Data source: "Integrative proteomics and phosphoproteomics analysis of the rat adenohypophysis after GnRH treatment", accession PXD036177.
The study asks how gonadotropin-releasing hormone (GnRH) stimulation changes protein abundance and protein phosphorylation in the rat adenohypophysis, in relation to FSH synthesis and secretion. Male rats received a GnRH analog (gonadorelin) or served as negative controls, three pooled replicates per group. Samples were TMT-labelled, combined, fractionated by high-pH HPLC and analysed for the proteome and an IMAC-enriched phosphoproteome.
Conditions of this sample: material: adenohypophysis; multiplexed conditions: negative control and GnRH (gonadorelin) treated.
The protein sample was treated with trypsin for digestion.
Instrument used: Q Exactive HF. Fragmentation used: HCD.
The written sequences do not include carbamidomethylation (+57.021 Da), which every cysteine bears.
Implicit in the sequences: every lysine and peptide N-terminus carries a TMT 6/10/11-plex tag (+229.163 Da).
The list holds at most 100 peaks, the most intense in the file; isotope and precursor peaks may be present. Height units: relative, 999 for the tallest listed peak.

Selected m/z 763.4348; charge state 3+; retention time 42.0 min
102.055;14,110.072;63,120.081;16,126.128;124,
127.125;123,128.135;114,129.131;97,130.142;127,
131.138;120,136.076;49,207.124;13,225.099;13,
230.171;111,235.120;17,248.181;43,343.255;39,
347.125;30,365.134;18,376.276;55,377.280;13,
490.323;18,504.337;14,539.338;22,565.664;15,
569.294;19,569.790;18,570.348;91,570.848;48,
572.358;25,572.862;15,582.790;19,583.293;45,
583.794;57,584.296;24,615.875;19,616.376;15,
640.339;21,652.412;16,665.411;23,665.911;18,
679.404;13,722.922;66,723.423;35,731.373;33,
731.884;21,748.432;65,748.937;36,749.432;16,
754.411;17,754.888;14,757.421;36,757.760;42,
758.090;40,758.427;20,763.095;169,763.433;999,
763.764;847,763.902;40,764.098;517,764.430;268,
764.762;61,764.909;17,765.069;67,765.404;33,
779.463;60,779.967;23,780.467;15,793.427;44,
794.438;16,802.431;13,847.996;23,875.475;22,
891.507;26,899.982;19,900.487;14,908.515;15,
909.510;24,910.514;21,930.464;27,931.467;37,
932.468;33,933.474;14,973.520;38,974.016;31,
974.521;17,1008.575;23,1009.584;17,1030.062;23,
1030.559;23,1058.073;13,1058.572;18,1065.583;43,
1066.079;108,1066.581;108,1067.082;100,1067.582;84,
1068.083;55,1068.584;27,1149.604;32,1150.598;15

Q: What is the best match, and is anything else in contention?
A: LFTSDLQDKNEYK [high, 99%]

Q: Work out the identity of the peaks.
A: 102.06 imm(E), 120.08 imm(F), 126.13 tag reporter, 127.13 tag reporter, 128.14 tag reporter, 129.13 tag reporter, 130.14 tag reporter, 131.14 tag reporter, 136.08 imm(Y), 230.17 intact tag, 343.26 b1, 376.28 y1, 377.28 y1 isotope, 490.32 b2, 539.34 y2, 570.35 y5²⁺, 570.85 y5²⁺ isotope, 748.43 y8²⁺, 748.94 y8²⁺ isotope, 749.43 y8²⁺ 2nd isotope, 757.42 prec-H2O³⁺, 757.76 prec-H2O³⁺ isotope, 758.09 prec-H2O³⁺ 2nd isotope, 758.43 prec-H2O³⁺ 3rd isotope, 763.43 prec³⁺, 763.76 prec³⁺ isotope, 764.10 prec³⁺ 2nd isotope, 764.43 prec³⁺ 3rd isotope, 793.43 b5, 802.43 b10-NH3²⁺, 875.48 b11²⁺, 899.98 y11²⁺, 900.49 y11²⁺ isotope, 973.52 y12²⁺, 974.02 y12²⁺ isotope, 974.52 y12²⁺ 2nd isotope, 1149.60 b8, 1150.60 b8 isotope